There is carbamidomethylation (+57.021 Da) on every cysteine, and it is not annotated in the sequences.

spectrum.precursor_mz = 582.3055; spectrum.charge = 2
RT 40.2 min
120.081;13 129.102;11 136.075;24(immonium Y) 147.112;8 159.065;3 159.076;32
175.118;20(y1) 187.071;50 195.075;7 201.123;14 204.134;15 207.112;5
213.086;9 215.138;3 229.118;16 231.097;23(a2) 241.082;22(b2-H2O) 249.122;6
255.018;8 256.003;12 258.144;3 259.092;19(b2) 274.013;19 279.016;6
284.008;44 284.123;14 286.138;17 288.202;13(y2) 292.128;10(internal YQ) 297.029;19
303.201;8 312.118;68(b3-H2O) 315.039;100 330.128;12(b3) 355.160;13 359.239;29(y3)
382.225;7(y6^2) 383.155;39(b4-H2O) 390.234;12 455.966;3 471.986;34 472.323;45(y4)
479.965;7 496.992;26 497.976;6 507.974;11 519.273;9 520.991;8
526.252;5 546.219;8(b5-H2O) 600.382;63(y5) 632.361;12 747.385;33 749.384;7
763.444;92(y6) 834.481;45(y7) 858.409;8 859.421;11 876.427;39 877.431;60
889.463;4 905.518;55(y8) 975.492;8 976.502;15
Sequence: EEAAYQLALR (secure, 99%)
Modifications: none | Calculated monoisotopic mass: 1162.5982 Da | Bonds covered: 8 of 9 | Protein: Kelch-like protein 21 (KLHL21, Q9UJP4) | Location: 195-204 | Taxon: Homo sapiens

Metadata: Source species: Homo sapiens. Proteins were cut into peptides with trypsin. Method used for fragmentation: HCD.